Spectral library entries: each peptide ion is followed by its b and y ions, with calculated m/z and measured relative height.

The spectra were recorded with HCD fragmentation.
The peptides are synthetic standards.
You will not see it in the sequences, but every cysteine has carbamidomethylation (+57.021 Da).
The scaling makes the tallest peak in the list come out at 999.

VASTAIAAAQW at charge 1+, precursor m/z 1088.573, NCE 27
-----
x: 171.11 intensity: 30 label: b2
x: 205.10 intensity: 30 label: y1
x: 333.16 intensity: 250 label: y2
x: 359.19 intensity: 60 label: b4
x: 404.19 intensity: 110 label: y3
x: 430.23 intensity: 699 label: b5
x: 475.23 intensity: 80 label: y4
x: 543.31 intensity: 619 label: b6
x: 546.27 intensity: 300 label: y5
x: 614.35 intensity: 749 label: b7
x: 659.35 intensity: 160 label: y6
x: 685.39 intensity: 999 label: b8
x: 756.43 intensity: 689 label: b9
x: 884.48 intensity: 270 label: b10
-----

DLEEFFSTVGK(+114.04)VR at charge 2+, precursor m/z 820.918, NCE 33
-----
x: 175.12 intensity: 110 label: y1
x: 229.12 intensity: 430 label: b2
x: 274.19 intensity: 110 label: y2
x: 358.16 intensity: 350 label: b3
x: 487.20 intensity: 380 label: b4
x: 504.29 intensity: 10 label: y8^2
x: 516.33 intensity: 80 label: y3
x: 573.35 intensity: 569 label: y4
x: 577.82 intensity: 10 label: y9^2
x: 634.27 intensity: 130 label: b5
x: 672.42 intensity: 300 label: y5
x: 706.86 intensity: 10 label: y11^2
x: 773.46 intensity: 360 label: y6
x: 781.34 intensity: 50 label: b6
x: 860.49 intensity: 999 label: y7
x: 868.37 intensity: 10 label: b7
x: 1007.56 intensity: 949 label: y8
x: 1154.63 intensity: 539 label: y9
x: 1283.67 intensity: 250 label: y10
x: 1412.72 intensity: 80 label: y11
-----

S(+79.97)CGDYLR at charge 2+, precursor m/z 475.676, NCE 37
-----
x: 175.12 intensity: 629 label: y1
x: 288.20 intensity: 460 label: y2
x: 392.18 intensity: 40 label: y6^2
x: 451.27 intensity: 999 label: y3
x: 566.29 intensity: 889 label: y4
x: 623.31 intensity: 699 label: y5
x: 783.35 intensity: 170 label: y6
-----

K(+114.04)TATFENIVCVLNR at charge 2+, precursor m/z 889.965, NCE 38
-----
x: 175.12 intensity: 519 label: y1
x: 289.16 intensity: 250 label: y2
x: 344.19 intensity: 170 label: b2
x: 402.25 intensity: 480 label: y3
x: 415.23 intensity: 220 label: b3
x: 501.31 intensity: 270 label: y4
x: 661.35 intensity: 699 label: y5
x: 663.35 intensity: 70 label: b5
x: 760.41 intensity: 869 label: y6
x: 873.50 intensity: 440 label: y7
x: 906.43 intensity: 60 label: b7
x: 987.54 intensity: 789 label: y8
x: 1116.58 intensity: 809 label: y9
x: 1118.58 intensity: 100 label: b9
x: 1263.65 intensity: 869 label: y10
x: 1364.70 intensity: 839 label: y11
x: 1435.74 intensity: 999 label: y12
x: 1536.78 intensity: 340 label: y13
-----

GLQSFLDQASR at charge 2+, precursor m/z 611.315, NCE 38
-----
x: 171.11 intensity: 260 label: b2
x: 175.12 intensity: 280 label: y1
x: 262.15 intensity: 170 label: y2
x: 299.17 intensity: 120 label: b3
x: 333.19 intensity: 250 label: y3
x: 386.20 intensity: 40 label: b4
x: 461.25 intensity: 999 label: y4
x: 533.27 intensity: 10 label: b5
x: 576.27 intensity: 699 label: y5
x: 689.36 intensity: 719 label: y6
x: 836.43 intensity: 500 label: y7
x: 923.46 intensity: 949 label: y8
x: 1051.52 intensity: 140 label: y9
-----

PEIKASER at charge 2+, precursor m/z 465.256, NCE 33
-----
x: 175.12 intensity: 549 label: y1
x: 227.10 intensity: 999 label: b2
x: 295.67 intensity: 100 label: y5^2
x: 304.16 intensity: 40 label: y2
x: 340.19 intensity: 140 label: b3
x: 352.21 intensity: 120 label: y6^2
x: 391.19 intensity: 150 label: y3
x: 416.73 intensity: 60 label: y7^2
x: 462.23 intensity: 679 label: y4
x: 539.32 intensity: 40 label: b5
x: 590.33 intensity: 879 label: y5
x: 703.41 intensity: 999 label: y6
x: 832.45 intensity: 579 label: y7
-----

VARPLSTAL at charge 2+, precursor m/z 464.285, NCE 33
-----
x: 132.10 intensity: 999 label: y1
x: 171.11 intensity: 60 label: b2
x: 203.14 intensity: 480 label: y2
x: 269.18 intensity: 80 label: b5^2
x: 304.19 intensity: 40 label: y3
x: 312.70 intensity: 30 label: b6^2
x: 327.21 intensity: 320 label: b3
x: 363.22 intensity: 50 label: b7^2
x: 398.74 intensity: 10 label: b8^2
x: 424.27 intensity: 20 label: b4
x: 537.35 intensity: 340 label: b5
x: 601.36 intensity: 30 label: y6
x: 624.38 intensity: 320 label: b6
x: 725.43 intensity: 899 label: b7
x: 757.46 intensity: 80 label: y7
x: 796.47 intensity: 759 label: b8
x: 828.49 intensity: 80 label: y8
-----

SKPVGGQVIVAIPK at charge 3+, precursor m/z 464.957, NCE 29
-----
x: 147.11 intensity: 50 label: y1
x: 216.13 intensity: 190 label: b2
x: 244.17 intensity: 999 label: y2
x: 264.18 intensity: 60 label: y5^2
x: 320.72 intensity: 70 label: y6^2
x: 327.68 intensity: 150 label: b7^2
x: 357.25 intensity: 110 label: y3
x: 377.22 intensity: 80 label: b8^2
x: 412.26 intensity: 30 label: b4
x: 428.29 intensity: 310 label: y4
x: 433.76 intensity: 20 label: b9^2
x: 469.28 intensity: 30 label: b5
x: 526.30 intensity: 60 label: b6
x: 527.36 intensity: 649 label: y5
x: 589.37 intensity: 90 label: y12^2
x: 640.44 intensity: 450 label: y6
x: 654.36 intensity: 410 label: b7
x: 739.51 intensity: 130 label: y7
x: 753.43 intensity: 340 label: b8
x: 866.51 intensity: 60 label: b9
x: 981.61 intensity: 30 label: y10
x: 1036.61 intensity: 10 label: b11
-----

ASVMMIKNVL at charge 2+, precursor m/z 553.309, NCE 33
-----
x: 132.10 intensity: 690 label: y1
x: 159.08 intensity: 472 label: b2
x: 231.17 intensity: 127 label: y2
x: 258.14 intensity: 472 label: b3
x: 345.21 intensity: 73 label: y3
x: 389.19 intensity: 236 label: b4
x: 473.31 intensity: 799 label: y4
x: 520.23 intensity: 218 label: b5
x: 586.39 intensity: 381 label: y5
x: 633.31 intensity: 218 label: b6
x: 761.40 intensity: 145 label: b7
x: 848.47 intensity: 708 label: y7
x: 875.45 intensity: 999 label: b8
x: 947.54 intensity: 91 label: y8
x: 974.52 intensity: 182 label: b9
-----